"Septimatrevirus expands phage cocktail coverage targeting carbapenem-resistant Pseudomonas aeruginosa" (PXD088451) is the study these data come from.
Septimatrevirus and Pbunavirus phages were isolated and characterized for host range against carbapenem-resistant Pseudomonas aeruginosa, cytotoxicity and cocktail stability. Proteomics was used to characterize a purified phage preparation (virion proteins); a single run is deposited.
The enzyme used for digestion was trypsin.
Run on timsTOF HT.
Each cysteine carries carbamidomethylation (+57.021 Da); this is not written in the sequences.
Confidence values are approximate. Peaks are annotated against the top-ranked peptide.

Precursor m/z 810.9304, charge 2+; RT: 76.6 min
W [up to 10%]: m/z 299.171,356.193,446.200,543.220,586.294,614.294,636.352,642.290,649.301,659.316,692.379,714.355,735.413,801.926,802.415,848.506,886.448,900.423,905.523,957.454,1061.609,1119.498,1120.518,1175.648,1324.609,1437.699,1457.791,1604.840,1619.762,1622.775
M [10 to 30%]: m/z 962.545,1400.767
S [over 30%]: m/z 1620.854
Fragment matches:
  636.352 y5
  735.413 y6
  848.506 y7
  905.523 y8
  962.545 y9
  1061.609 y10
  1175.648 y11
  1400.767 y13
  1457.791 y14
  446.200 b4
  659.316 b6
  886.448 b9
  692.379 y13-NH3++
  543.220 b5-NH3
  642.290 b6-NH3
  801.926 precursor-H2O++
  802.415 precursor-NH3++
  1620.854 precursor
Putative IDs:
* YGPQNVGGIVNFVTR | 99%
Modified residues: none